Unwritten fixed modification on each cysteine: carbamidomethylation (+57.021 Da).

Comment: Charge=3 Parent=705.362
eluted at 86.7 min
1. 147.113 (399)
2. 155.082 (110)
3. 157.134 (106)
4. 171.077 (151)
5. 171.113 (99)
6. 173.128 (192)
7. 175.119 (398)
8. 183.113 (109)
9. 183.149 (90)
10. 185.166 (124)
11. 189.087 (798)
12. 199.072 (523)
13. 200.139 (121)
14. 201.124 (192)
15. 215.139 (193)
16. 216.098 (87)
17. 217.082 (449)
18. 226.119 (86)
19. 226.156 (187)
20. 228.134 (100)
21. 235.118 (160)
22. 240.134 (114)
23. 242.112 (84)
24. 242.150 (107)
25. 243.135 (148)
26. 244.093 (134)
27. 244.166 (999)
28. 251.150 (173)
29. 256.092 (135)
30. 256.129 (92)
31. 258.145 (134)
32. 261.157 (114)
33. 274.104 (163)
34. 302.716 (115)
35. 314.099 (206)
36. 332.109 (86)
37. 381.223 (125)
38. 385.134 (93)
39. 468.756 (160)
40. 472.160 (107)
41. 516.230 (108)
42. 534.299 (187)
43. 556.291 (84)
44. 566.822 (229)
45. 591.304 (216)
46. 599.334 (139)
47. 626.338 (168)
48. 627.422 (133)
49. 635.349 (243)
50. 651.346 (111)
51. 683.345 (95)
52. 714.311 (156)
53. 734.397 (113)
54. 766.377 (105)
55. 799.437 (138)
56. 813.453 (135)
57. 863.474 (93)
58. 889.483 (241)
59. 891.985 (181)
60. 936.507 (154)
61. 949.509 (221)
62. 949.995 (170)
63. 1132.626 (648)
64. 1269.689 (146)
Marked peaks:
147.113  y1+
171.113  int(VA)
173.128  int(TV-CO)
183.113  int(TV-H2O)
189.087  a2+
199.072  b2-H2O+
201.124  int(TV)
215.139  int(EL-CO)
217.082  b2+
226.156  y2-H2O+
235.118  int(HP)
243.135  int(EL)
244.166  y2+
251.150  int(IH)
256.092  int(TDG-H2O)
274.104  int(TDG)
314.099  b3-H2O+
332.109  b3+
381.223  y3+
468.756  y8++
566.822  y10++
599.334  y5+
626.338  y11-H2O++
635.349  y11++
799.437  y7+
863.474  y15++
891.985  y16++
936.507  y8+
949.509  y17++
1132.626  y10+
1269.689  y11+
Shortlist:
1. DTDGTELIHPVHTVAFHPK [near certain]
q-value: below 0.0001 | Protein match: Mitotic checkpoint protein bub-3 (bub-3, Q9XWH0) | Taxon: Caenorhabditis elegans

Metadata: The study's record names Caenorhabditis elegans and Homo sapiens. Peptides were produced with trypsin as the protease. The peptide ions were fragmented by HCD; the mass spectrometer was Q Exactive HF.